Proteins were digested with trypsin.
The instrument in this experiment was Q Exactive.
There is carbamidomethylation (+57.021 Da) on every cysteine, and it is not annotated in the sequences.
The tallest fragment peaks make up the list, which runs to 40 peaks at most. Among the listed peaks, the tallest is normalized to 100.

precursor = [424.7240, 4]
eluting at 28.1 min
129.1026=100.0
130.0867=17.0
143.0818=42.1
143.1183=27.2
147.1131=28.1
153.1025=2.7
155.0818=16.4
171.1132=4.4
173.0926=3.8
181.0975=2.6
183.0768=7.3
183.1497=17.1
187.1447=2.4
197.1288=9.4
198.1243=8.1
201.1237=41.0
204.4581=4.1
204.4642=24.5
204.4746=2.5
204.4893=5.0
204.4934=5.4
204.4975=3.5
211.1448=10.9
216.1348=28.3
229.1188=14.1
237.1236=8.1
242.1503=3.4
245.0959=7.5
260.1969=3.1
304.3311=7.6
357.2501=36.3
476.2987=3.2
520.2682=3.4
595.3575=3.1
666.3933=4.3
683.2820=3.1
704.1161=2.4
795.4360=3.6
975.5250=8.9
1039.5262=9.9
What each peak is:
y1 147.1131
y2 260.1969
y3 357.2501
y5 595.3575
y6 666.3933
y7 795.4360
y9 1039.5262
y9^2+ 520.2682
b2 143.0818
b3 242.1503
y1-18 129.1026
y1-17 130.0867
y4-18 476.2987
y9-64 975.5250
int PM[+15.9949]EATH 683.2820
Call: AAVEASKPM[+15.9949]EATHPIK, probability 99%
Molecular formula: C73H122N20O24S | Explained intensity: 50% | Cleavages seen: 9 of 15 | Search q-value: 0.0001 | Stretches of unproven order: E4-K7, P8-M9, T12-H13